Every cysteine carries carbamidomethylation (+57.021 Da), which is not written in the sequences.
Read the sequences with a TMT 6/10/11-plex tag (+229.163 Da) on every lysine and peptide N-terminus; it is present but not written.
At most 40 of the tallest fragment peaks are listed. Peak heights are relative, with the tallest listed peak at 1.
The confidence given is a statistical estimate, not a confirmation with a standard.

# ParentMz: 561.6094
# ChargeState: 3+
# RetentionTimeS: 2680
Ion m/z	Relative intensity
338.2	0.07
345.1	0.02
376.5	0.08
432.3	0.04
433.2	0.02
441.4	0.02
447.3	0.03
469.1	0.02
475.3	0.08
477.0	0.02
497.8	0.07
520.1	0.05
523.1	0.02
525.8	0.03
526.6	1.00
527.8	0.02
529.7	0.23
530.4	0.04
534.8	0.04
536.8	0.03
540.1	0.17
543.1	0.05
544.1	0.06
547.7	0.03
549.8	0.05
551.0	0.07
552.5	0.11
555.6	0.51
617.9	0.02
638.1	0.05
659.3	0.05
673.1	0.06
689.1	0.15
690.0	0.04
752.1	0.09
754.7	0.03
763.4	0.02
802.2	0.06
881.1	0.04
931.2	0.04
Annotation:
638.1  y4
752.1  y5 +N
376.5  y5 2+
881.1  y6 +E
497.8  y7 2+ +L
689.1  b4
802.2  b5 +L
931.2  b6 +E
523.1  b7 2+ +N
673.1  b9 2+ +YH
754.7  b10 2+ +Y
555.6  p-H2O 3+
690.0  b4 iso1
Proposed sequence: GICELENYHYR 0.99
Modifications: only the fixed ones; Formula: C71[13C]4H112N19[15N]O22S; Share of listed intensity explained: 34%; From protein: Cyclin-dependent kinase 2-interacting protein (Cinp, Q9D0V8); Species: Mus musculus; Measured neutral mass: 1681.806 Da

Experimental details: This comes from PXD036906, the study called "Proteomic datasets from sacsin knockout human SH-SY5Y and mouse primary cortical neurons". The sample was prepared from Mus musculus. Digestion enzyme: trypsin. Frag. method: CID. Fragment m/z values are accurate only to about 0.5.